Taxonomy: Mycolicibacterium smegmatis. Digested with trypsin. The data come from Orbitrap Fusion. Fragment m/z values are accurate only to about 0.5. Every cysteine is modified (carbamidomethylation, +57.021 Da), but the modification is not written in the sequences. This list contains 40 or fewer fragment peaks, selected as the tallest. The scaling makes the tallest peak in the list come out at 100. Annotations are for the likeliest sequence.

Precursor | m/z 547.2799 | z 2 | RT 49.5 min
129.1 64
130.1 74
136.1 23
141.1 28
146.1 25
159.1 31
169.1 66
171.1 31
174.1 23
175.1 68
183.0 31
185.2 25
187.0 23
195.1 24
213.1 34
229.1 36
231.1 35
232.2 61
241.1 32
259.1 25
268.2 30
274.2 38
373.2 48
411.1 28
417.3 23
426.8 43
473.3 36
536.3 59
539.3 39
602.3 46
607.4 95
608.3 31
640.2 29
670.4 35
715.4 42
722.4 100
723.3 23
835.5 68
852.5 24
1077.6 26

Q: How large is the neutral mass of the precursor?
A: Result 1092.545 Da; calc: (m/z − 1.00728) × 2.

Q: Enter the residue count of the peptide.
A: Its length is 9 residues.

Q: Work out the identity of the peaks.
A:
  175.1 y1 +R
  274.2 y2 +V
  373.2 y3 +V
  536.3 y4 +Y
  607.4 y5 +A
  722.4 y6 +D
  835.5 y7 +L
  259.1 b2 +EE
  241.1 b2-H2O
  231.1 a2
  136.1 immonium Y
  608.3 y5 13C
  723.3 y6 13C

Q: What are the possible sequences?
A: EELDAYVVR - 99%

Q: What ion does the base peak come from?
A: The annotation at m/z 722.4 is y6, which stands for the last 6 residues (DAYVVR), charge 1+.

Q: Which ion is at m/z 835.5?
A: The signal at m/z 835.5 is annotated y7: the last 7 residues (LDAYVVR), charge 1+.

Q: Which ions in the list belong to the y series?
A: y1, y2, y3, y4, y5, y6 and y7.

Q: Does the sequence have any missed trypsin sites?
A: None.